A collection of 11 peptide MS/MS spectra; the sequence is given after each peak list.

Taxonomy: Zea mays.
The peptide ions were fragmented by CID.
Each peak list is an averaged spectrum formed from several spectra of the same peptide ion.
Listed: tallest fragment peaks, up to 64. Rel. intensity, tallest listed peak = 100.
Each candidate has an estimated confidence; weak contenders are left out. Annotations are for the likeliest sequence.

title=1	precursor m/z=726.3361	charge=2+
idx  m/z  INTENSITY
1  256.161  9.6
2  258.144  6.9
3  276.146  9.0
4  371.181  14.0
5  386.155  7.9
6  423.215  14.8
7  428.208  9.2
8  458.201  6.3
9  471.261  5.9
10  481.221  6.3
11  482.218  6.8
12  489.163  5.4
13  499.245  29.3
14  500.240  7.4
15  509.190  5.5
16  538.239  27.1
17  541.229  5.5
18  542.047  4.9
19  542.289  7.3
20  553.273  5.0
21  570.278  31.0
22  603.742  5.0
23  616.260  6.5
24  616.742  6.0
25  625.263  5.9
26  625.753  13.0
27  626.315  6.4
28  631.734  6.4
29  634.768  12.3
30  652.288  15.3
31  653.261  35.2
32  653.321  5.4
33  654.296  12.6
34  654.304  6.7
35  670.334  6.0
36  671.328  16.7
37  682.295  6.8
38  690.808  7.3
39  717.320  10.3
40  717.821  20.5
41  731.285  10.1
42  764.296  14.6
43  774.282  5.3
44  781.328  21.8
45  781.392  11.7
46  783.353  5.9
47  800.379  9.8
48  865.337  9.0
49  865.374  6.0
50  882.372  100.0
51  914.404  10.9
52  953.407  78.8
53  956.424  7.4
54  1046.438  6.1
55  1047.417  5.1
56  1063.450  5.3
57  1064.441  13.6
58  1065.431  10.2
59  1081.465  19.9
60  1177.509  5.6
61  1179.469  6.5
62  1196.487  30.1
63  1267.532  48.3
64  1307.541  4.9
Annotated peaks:
276.146	y2 +EK
423.215	y3 +F
538.239	y4 +N(+0.98)
653.261	y5 +D
781.328	y6 +Q
882.372	y7 +T
953.407	y8 +A
1081.465	y9 +Q
541.229	y9^2+
1196.487	y10 +D
1267.532	y11 +A
690.808	y12^2+ +L
256.161	b3 +ALA
371.181	b4 +D
499.245	b5 +Q
570.278	b6 +A
671.328	b7 +T
914.404	b9 +QD
258.144	y2-H2O
764.296	y6-NH3
865.337	y7-NH3
1063.450	y9-H2O
1064.441	y9-NH3
1179.469	y10-NH3
625.263	y11-H2O^2+
625.753	y11-NH3^2+
682.295	y12-NH3^2+
482.218	b5-NH3
653.321	b7-H2O
654.304	b7-NH3
542.289	a6
717.320	precursor-H2O^2+
717.821	precursor-NH3^2+
386.155	int(ADQA)
428.208	int(LADQ)
500.240	b5 M+1
1065.431	y9-NH3 M+1
Candidate peptides:
  ALADQATQDN(+0.98)FEK, almost certain, 99%
Residues the ladder does not order: E12-K13

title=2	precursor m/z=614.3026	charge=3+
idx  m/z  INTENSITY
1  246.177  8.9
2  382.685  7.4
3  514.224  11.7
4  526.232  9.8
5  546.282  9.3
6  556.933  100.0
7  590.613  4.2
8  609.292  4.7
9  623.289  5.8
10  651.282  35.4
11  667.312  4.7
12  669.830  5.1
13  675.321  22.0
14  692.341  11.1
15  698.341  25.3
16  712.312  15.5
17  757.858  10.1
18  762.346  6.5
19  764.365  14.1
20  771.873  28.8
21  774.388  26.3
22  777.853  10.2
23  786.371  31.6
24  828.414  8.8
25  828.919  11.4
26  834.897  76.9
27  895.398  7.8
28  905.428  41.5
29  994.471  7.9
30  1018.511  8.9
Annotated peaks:
246.177	y2 +VK
546.282	y5 +NAD
675.321	y6 +E
774.388	y7 +V
905.428	y8 +M
1018.511	y9 +I
692.341	y12^2+ +LDH
757.858	y13^2+ +M
786.371	y14^2+ +G
834.897	y15^2+ +P
556.933	y15^3+
590.613	y16^3+ +T
777.853	y14-NH3^2+
514.224	int(PGMLD)
651.282	int(PGMLDH)
Candidate peptides:
  ATPGMLDHIMVENADVK, almost certain, 99%
Residues the ladder does not order: L6-H8, N13-D15, V16-K17

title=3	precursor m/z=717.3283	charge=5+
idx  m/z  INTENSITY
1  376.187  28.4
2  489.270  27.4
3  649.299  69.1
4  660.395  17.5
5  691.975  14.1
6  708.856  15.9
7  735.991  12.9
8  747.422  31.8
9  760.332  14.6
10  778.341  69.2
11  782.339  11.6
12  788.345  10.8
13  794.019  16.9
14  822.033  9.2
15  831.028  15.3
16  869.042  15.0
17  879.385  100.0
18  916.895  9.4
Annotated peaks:
376.187	y4
489.270	y5 +I
649.299	y6 +C(+57.02)
778.341	y7 +E
879.385	y8 +T
691.975	b19^3+
788.345	b22^3+ +MTG
831.028	b23^3+ +Q
869.042	b24^3+ +N
760.332	y7-H2O
Candidate peptides:
  AFFDVHEQEGSHPGGVHLEMTGQNVTEC(+57.02)IGGSR, highly likely, 90%
Residues the ladder does not order: A1-E19, M20-G22, G30-R33

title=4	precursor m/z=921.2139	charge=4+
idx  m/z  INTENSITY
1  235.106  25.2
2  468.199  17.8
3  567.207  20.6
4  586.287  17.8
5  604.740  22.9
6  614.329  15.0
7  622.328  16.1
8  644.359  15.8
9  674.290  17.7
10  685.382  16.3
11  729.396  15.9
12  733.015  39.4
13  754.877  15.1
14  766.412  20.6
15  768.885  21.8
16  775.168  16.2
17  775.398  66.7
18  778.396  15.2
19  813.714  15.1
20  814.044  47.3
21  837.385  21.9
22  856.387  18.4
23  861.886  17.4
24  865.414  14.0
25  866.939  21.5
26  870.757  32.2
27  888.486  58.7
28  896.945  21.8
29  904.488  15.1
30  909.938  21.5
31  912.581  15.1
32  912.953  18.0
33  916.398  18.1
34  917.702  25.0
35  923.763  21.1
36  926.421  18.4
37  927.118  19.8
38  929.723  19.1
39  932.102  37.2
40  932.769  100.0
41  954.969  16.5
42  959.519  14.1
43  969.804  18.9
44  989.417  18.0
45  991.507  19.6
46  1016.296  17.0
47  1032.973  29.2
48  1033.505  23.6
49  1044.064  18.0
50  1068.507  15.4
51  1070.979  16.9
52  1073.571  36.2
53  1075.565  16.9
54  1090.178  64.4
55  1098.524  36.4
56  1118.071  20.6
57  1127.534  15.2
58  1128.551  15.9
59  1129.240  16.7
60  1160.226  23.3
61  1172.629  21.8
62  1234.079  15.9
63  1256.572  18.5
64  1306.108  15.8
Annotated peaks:
644.359	y6
775.398	y7 +M
888.486	y8 +I
959.519	y9 +A
1073.571	y10 +N
1172.629	y11 +V
622.328	y12^2+ +A
768.885	b13^2+
866.939	b15^2+ +PV
1098.524	b19^2+
813.714	b21^3+ +NE
837.385	b22^3+ +A
932.102	b25^3+ +VNA
969.804	b26^3+ +I
1160.226	b31^3+
685.382	b6-H2O
235.106	a2
Candidate peptides:
  DFLLTLQHHC(+57.02)TGLPVGFQMNEAVNAIMNNLVGK, highly likely, 90%
Residues the ladder does not order: D1-L13, P14-V15, G16-M19, N20-E21, N28-V31, G32-K33

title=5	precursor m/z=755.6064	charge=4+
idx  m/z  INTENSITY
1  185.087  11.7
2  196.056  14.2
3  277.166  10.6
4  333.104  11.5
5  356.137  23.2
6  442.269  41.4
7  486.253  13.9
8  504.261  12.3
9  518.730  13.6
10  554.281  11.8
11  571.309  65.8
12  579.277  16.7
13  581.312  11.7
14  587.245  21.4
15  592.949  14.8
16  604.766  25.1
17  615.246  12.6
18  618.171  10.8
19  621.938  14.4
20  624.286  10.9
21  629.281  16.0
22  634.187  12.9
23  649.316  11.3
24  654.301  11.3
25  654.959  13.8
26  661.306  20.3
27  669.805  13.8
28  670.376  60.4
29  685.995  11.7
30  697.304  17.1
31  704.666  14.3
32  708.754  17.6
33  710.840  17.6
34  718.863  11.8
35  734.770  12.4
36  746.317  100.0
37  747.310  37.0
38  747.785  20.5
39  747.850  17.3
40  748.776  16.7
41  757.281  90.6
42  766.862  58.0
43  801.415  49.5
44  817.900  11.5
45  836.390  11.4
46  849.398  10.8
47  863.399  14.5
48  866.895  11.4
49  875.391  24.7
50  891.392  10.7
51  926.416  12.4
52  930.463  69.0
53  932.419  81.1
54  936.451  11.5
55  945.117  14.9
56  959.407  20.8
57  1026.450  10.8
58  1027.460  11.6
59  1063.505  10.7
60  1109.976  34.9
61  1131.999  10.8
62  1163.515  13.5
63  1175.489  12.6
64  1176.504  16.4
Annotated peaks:
442.269	y4
571.309	y5 +E
670.376	y6 +V
801.415	y7 +M
930.463	y8 +E
766.862	b16^2+
932.419	b19^2+ +TDD
621.938	b19^3+
654.301	b20^3+ +P
697.304	b21^3+ +E
1109.976	b22^2+ +E
1175.489	b23^2+ +M
554.281	y5-NH3
356.137	int(PEE)
Candidate peptides:
  AAVAGC(+57.02)HGVFHAASPVTDDPEEMVEPAVR, highly likely, 90%
Residues the ladder does not order: A1-V16, T17-D19, P26-R29

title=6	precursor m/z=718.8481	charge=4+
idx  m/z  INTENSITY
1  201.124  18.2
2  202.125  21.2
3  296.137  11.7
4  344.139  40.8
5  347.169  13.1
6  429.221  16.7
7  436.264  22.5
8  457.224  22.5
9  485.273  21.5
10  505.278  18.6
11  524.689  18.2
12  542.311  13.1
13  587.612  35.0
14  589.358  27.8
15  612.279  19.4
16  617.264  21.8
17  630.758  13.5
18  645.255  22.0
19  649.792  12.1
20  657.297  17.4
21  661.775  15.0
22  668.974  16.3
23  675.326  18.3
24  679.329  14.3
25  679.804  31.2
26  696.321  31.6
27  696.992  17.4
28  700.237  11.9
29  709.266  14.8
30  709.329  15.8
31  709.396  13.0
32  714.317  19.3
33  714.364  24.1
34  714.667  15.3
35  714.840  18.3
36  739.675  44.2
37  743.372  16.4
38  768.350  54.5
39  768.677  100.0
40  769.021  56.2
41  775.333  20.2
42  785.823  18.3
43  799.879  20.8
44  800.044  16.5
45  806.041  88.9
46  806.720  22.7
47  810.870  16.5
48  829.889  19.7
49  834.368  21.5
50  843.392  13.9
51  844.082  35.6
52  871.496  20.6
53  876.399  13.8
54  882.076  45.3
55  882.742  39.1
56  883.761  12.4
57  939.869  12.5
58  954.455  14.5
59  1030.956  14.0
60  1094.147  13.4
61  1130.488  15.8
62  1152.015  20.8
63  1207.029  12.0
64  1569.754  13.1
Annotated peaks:
347.169	y3 +DGR
612.279	y5 +QH
775.333	y6 +Y
876.399	y7 +T
696.321	y19^3+
1152.015	y21^2+ +SE
768.350	y21^3+
806.041	y22^3+ +L
882.076	y24^3+ +DL
344.139	b3 +DID
457.224	b4 +L
954.455	b18-H2O^2+
201.124	a2
429.221	a4
714.317	precursor-H2O^4+
768.677	y21^3+ M+1
769.021	y21^3+ M+2
Candidate peptides:
  DIDLLSENRPPALTSSDTATYQHDGR, highly likely, 90%
Residues the ladder does not order: D1-I2, S6-E7, N8-A19, Q22-H23, D24-R26

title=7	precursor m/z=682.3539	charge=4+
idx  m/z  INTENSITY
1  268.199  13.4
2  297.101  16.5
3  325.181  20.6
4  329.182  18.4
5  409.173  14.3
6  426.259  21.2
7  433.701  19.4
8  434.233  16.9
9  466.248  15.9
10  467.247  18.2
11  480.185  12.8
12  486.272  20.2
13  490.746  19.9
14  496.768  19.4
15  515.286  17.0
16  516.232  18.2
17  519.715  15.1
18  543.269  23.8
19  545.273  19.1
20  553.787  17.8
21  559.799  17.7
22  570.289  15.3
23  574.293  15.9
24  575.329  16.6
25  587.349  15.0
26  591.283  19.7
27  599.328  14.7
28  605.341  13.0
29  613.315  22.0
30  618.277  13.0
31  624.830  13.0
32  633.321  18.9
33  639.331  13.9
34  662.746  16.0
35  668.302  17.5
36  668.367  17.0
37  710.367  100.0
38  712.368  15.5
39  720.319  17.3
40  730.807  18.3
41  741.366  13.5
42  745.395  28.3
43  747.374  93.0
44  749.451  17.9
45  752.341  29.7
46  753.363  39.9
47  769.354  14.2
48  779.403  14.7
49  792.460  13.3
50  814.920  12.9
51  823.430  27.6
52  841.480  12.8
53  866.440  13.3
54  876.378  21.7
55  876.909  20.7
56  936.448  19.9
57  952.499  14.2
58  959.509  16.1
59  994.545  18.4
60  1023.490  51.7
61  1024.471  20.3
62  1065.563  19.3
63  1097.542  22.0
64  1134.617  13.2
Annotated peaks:
466.248	y4
613.315	y5 +F
710.367	y6 +P
952.499	y8 +EI
553.787	y10^2+ +GP
959.509	y19^2+
545.273	y10-NH3^2+
720.319	b6-H2O
Candidate peptides:
  ADFYQLAGVVAVEVTGGPEIPFHPGR, highly likely, 90%
Residues the ladder does not order: A1-A7, G8-G16, G17-P18, E19-I20, H23-R26

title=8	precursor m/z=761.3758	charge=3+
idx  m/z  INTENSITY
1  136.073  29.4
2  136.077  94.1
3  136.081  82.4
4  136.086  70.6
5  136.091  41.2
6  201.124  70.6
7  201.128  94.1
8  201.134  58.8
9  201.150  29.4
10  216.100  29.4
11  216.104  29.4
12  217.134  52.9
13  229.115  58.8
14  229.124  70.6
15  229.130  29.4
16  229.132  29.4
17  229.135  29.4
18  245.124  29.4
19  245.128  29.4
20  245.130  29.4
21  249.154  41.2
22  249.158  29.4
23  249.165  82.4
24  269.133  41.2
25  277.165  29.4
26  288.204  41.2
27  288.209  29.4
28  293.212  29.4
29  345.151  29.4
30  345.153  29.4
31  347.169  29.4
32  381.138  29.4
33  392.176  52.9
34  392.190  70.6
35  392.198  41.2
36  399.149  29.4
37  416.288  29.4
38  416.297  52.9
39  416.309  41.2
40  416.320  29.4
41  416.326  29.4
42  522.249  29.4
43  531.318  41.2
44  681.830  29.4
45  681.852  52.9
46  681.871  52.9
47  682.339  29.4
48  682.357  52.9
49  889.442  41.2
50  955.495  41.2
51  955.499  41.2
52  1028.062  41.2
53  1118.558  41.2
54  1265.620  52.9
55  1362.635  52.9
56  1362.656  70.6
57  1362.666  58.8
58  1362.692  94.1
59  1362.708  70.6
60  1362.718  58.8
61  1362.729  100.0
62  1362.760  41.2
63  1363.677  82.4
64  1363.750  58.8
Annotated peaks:
288.204	y2 +LR
416.297	y3 +K
531.318	y4 +D
955.499	y7 +NYF
1118.558	y8 +Y
1265.620	y9 +F
1362.692	y10 +P
681.852	y10^2+
889.442	y14^2+
229.115	b2 +DL
392.176	b3 +Y
136.091	y2-NH3^2+
201.124	a2
136.077	Imm-Y
682.357	y10^2+ M+1
Candidate peptides:
  DLYIATNEPFYNYFDKLR, almost certain, 99%
Residues the ladder does not order: D1-L2, A5-E8, N12-F14, L17-R18

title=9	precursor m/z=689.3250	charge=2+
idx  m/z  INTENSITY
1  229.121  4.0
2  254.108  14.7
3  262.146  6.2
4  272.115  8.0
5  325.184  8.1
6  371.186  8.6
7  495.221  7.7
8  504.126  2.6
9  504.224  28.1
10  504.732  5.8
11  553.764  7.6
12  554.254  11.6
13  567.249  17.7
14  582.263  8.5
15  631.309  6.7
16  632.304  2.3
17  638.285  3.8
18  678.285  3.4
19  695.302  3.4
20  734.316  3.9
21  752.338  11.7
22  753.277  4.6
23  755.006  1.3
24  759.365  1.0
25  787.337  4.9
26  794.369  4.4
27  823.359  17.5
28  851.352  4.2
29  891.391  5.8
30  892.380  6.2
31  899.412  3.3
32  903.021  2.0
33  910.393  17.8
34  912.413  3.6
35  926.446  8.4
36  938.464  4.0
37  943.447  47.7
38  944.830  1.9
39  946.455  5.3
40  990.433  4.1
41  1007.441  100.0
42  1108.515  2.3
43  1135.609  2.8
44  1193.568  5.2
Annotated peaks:
262.146	y2 +SR
567.249	y5 +GTM(+15.99)
638.285	y6 +A
695.302	y7 +G
823.359	y9 +AG
910.393	y10 +S
1007.441	y11 +P
504.224	y11^2+
553.764	y12^2+ +V
272.115	b3 +(+42.01)-AAS
371.186	b4 +V
631.309	y7-CH4SO
678.285	y7-NH3
734.316	y8-H2O
759.365	y9-CH4SO
892.380	y10-H2O
943.447	y11-CH4SO
495.221	y11-H2O^2+
254.108	b3-H2O
504.732	y11^2+ M+1
632.304	y7-CH4SO M+1
Candidate peptides:
  (+42.01)-AASVPSAGGAGTM(+15.99)SR, almost certain, 99%
Residues the ladder does not order: A1-S3, A7-G8, G11-M13, S14-R15

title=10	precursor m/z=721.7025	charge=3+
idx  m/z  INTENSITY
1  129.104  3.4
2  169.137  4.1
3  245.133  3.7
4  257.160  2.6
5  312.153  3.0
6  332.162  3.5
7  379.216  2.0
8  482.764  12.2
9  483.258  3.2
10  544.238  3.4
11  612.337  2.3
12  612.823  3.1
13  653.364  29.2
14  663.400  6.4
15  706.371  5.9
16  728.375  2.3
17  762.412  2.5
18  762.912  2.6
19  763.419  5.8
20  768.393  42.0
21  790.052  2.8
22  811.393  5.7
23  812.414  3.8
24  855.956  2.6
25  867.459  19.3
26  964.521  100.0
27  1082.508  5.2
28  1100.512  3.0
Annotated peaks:
653.364	y5
768.393	y6 +D
867.459	y7 +V
964.521	y8 +P
482.764	y8^2+
544.238	b7
728.375	b9 +AL
1100.512	b13
811.393	b10-H2O
1082.508	b13-H2O
312.153	int(PVD)
483.258	y8^2+ M+1
Candidate peptides:
  AGGVDSGALTVDGVPVDTYLTR, highly likely, 90%
Residues the ladder does not order: A1-G7, A8-L9, T10-G13, T18-R22

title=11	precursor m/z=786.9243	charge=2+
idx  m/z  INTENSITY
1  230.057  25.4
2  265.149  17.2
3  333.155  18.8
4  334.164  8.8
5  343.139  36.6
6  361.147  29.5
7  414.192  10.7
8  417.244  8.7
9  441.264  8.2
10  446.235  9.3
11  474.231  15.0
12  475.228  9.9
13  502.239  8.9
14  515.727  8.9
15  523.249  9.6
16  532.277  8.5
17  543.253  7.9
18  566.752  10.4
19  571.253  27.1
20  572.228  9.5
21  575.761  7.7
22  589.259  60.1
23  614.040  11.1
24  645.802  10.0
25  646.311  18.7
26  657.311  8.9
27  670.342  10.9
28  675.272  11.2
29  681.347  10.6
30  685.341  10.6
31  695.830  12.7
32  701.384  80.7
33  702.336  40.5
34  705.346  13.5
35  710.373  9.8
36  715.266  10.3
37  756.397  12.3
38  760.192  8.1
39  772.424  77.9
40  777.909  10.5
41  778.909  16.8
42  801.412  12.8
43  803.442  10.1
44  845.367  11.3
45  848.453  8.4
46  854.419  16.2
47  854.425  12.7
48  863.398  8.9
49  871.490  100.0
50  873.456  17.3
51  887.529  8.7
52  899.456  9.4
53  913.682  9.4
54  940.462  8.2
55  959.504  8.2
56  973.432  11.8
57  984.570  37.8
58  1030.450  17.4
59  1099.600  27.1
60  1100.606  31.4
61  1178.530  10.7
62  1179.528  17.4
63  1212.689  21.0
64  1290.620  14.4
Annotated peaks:
701.384	y7
772.424	y8 +A
871.490	y9 +V
984.570	y10 +I
1099.600	y11 +D
1212.689	y12 +L
361.147	b3 +C(+57.02)SI
474.231	b4 +L
589.259	b5 +D
702.336	b6 +I
801.412	b7 +V
230.057	b2-H2O
343.139	b3-H2O
571.253	b5-H2O
854.425	b8-H2O
333.155	a3
446.235	a4
777.909	precursor-H2O^2+
441.264	int(LDIV)
334.164	a3 M+1
475.228	b4 M+1
1100.606	y11 M+1
Candidate peptides:
  C(+57.02)SILDIVAGLDAAVR, highly likely, 90%
Residues the ladder does not order: C1-I3, G9-R15